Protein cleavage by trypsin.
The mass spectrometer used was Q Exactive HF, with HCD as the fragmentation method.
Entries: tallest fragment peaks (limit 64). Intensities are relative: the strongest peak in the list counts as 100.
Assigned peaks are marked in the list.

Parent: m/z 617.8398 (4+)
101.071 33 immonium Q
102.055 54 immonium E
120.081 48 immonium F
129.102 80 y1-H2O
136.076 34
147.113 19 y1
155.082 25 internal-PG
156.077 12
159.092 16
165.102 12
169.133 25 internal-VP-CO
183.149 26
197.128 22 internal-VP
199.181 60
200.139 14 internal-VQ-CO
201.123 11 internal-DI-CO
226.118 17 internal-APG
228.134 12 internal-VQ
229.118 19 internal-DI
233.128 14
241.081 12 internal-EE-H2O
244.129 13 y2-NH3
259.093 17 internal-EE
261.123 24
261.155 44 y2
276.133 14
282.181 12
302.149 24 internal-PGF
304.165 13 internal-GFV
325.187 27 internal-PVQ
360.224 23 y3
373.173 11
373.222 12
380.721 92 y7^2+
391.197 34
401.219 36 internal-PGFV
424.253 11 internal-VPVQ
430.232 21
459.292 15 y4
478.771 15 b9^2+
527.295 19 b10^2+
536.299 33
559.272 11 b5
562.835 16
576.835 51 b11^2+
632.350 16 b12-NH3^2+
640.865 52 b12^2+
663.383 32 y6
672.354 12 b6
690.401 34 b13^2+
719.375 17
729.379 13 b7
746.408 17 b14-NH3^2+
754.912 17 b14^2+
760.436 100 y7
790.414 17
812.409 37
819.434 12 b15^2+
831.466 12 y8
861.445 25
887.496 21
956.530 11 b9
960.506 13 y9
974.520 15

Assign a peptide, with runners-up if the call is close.
KVSEDIGKVPVQVEEAPGFVVNK
Reliability: almost certain, 99%
Other possibilities: none close